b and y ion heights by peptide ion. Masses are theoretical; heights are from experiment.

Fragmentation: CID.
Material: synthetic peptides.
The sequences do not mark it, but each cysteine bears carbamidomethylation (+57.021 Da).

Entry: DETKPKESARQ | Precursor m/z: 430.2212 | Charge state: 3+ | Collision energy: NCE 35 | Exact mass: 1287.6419
Mass,RA,ion
147.076,7.0,y1
231.127,1.0,y4^2+
245.077,19.0,b2
286.140,4.0,b5^2+
295.648,2.0,y5^2+
303.178,5.0,y2
346.124,2.0,b3
350.187,3.0,b6^2+
359.696,2.0,y6^2+
374.215,8.0,y3
408.222,39.0,y7^2+
414.709,20.0,b7^2+
458.225,7.0,b8^2+
461.247,23.0,y4
472.270,15.0,y8^2+
474.219,2.0,b4
493.743,6.0,b9^2+
522.793,100.0,y9^2+
571.272,34.0,b5
571.794,15.0,b10^2+
587.315,7.0,y10^2+
590.289,11.0,y5
699.367,4.0,b6
815.437,12.0,y7
//

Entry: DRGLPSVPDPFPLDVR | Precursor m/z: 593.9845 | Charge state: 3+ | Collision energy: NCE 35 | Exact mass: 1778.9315
Mass,RA,ion
274.187,3.0,y2
300.179,2.0,y5^2+
363.201,3.0,b7^2+
422.240,9.0,y7^2+
442.241,2.0,b4
469.241,2.0,b9^2+
517.767,2.0,b10^2+
528.280,100.0,y9^2+
577.814,3.0,y10^2+
599.351,3.0,y5
626.326,1.0,b6
669.856,2.0,y12^2+
725.394,52.0,b7
726.398,13.0,y13^2+
753.883,1.0,b14^2+
843.472,6.0,y7
937.474,5.0,b9
958.499,1.0,y8
1055.552,4.0,y9
1181.595,1.0,b11
//

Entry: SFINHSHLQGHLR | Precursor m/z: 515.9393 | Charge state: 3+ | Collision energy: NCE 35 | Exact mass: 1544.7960
Mass,RA,ion
175.119,3.0,y1
235.108,15.0,b2
288.203,3.0,y2
348.192,3.0,b3
362.217,10.0,y6^2+
412.196,9.0,b7^2+
425.262,4.0,y3
430.746,3.0,y7^2+
462.235,6.0,b4
468.738,16.0,b8^2+
474.262,16.0,y8^2+
482.283,20.0,y4
532.767,7.0,b9^2+
542.792,14.0,y9^2+
561.278,2.0,b10^2+
599.294,4.0,b5
599.813,58.0,y10^2+
610.342,16.0,y5
629.807,6.0,b11^2+
656.355,100.0,y11^2+
686.326,4.0,b6
723.426,7.0,y6
729.889,3.0,y12^2+
823.385,7.0,b7
860.485,2.0,y7
947.517,2.0,y8
//

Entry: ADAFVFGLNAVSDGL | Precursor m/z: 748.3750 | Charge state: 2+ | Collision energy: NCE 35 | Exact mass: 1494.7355
Mass,RA,ion
258.108,3.0,b3
304.150,2.0,y3
391.182,20.0,y4
405.177,8.0,b4
490.251,8.0,y5
504.245,49.0,b5
561.288,15.0,y6
651.314,36.0,b6
675.331,67.0,y7
708.335,7.0,b7
788.415,5.0,y8
821.419,60.0,b8
845.436,51.0,y9
935.462,17.0,b9
992.505,100.0,y10
1006.499,10.0,b10
1091.573,15.0,y11
1105.568,44.0,b11
1192.600,5.0,b12
1238.642,4.0,y12
1307.627,4.0,b13
1364.648,4.0,b14
//

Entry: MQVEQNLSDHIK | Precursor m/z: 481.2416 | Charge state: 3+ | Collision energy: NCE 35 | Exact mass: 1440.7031
Mass,RA,ion
260.106,17.0,b2
300.161,2.0,y5^2+
356.703,3.0,y6^2+
359.175,6.0,b3
397.256,1.0,y3
413.725,2.0,y7^2+
488.217,2.0,b4
512.283,4.0,y4
542.275,10.0,y9^2+
591.809,100.0,y10^2+
599.315,35.0,y5
616.276,3.0,b5
648.306,7.0,b11^2+
655.839,30.0,y11^2+
712.399,4.0,y6
730.319,14.0,b6
826.442,2.0,y7
//

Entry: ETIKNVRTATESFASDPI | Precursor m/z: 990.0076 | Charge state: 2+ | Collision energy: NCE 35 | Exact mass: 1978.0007
Mass,RA,ion
622.336,1.0,b11^2+
665.852,2.0,b12^2+
736.351,2.0,y7
754.373,2.0,y14^2+
774.904,4.0,b14^2+
818.420,4.0,y15^2+
841.489,4.0,b7
874.963,2.0,y16^2+
875.934,100.0,b16^2+
924.460,2.0,b17^2+
925.486,8.0,y17^2+
942.537,2.0,b8
1013.574,2.0,b9
1243.664,8.0,b11
1294.627,2.0,y12
1330.696,1.0,b12
1477.765,2.0,b13
1507.739,2.0,y14
1548.802,1.0,b14
1750.861,7.0,b16
//

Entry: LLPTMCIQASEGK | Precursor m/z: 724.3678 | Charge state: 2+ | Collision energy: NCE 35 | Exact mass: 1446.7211
Mass,RA,ion
491.246,1.0,y5
556.316,1.0,b5
611.284,100.0,y11^2+
619.305,2.0,y6
716.347,4.0,b6
892.419,3.0,y8
1023.460,2.0,y9
1028.527,1.0,b9
1221.560,7.0,y11
//

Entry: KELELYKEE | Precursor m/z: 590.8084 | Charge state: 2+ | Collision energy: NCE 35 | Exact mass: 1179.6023
Mass,RA,ion
258.145,12.4,b2
277.103,8.2,y2
371.229,18.6,b3
388.713,4.1,b6^2+
405.198,39.2,y3
405.698,8.2,y6^2+
452.761,3.1,b7^2+
462.240,1.0,y7^2+
500.271,29.9,b4
517.282,100.0,b8^2+
526.761,25.8,y8^2+
568.261,54.6,y4
613.356,29.9,b5
681.345,35.1,y5
776.419,62.9,b6
810.388,23.7,y6
904.514,57.7,b7
923.472,61.9,y7
1033.556,5.2,b8
1052.515,53.6,y8
//

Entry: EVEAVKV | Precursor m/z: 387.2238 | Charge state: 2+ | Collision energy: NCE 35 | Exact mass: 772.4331
Mass,RA,ion
118.086,3.0,y1
229.118,5.0,b2
246.181,100.0,y2
273.168,1.0,y5^2+
328.684,6.0,b6^2+
345.250,7.0,y3
416.287,7.0,y4
528.266,3.0,b5
545.329,7.0,y5
656.361,12.0,b6
//

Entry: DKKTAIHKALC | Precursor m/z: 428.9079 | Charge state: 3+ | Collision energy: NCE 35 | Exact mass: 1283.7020
Mass,RA,ion
179.048,62.5,y1
244.129,8.3,b2
292.133,8.3,y2
314.665,45.8,y5^2+
329.200,8.3,b6^2+
371.207,12.5,y6^2+
372.224,4.2,b3
397.730,12.5,b7^2+
457.250,29.2,y8^2+
461.777,8.3,b8^2+
491.265,33.3,y4
497.296,16.7,b9^2+
521.297,100.0,y9^2+
553.838,95.8,b10^2+
628.324,33.3,y5
657.393,12.5,b6
//

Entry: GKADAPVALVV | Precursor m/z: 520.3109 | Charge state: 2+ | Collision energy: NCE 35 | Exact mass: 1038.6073
Mass,RA,ion
186.124,2.0,b2
217.155,9.0,y2
330.239,2.0,y3
412.237,17.0,b9^2+
443.225,11.0,b5
461.771,100.0,b10^2+
597.397,5.0,y6
639.346,3.0,b7
710.383,4.0,b8
823.467,30.0,b9
922.536,6.0,b10
//

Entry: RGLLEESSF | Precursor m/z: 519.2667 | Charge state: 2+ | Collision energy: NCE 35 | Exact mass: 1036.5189
Mass,RA,ion
166.086,40.0,y1
253.118,27.0,y2
327.214,3.0,b3
340.150,13.0,y3
349.695,4.0,b6^2+
393.211,2.0,b7^2+
436.727,15.0,b8^2+
440.298,19.0,b4
469.193,20.0,y4
569.341,28.0,b5
598.235,11.0,y5
698.383,36.0,b6
711.320,3.0,y6
785.415,45.0,b7
872.447,100.0,b8
//

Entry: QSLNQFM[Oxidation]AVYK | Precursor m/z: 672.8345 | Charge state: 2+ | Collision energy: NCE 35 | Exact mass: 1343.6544
Mass,RA,ion
216.098,4.0,b2
310.176,67.0,y2
329.182,8.0,b3
409.245,16.0,y3
443.225,7.0,b4
451.726,2.0,y7^2+
480.282,33.0,y4
508.747,51.0,y8^2+
565.289,20.0,y9^2+
571.283,3.0,b5
608.805,10.0,y10^2+
627.317,42.0,y5
718.352,1.0,b6
774.385,100.0,y6
865.387,3.0,b7
902.444,41.0,y7
936.424,3.0,b8
1016.487,41.0,y8
1035.493,13.0,b9
1129.571,16.0,y9
1198.556,7.0,b10
1216.603,3.0,y10
//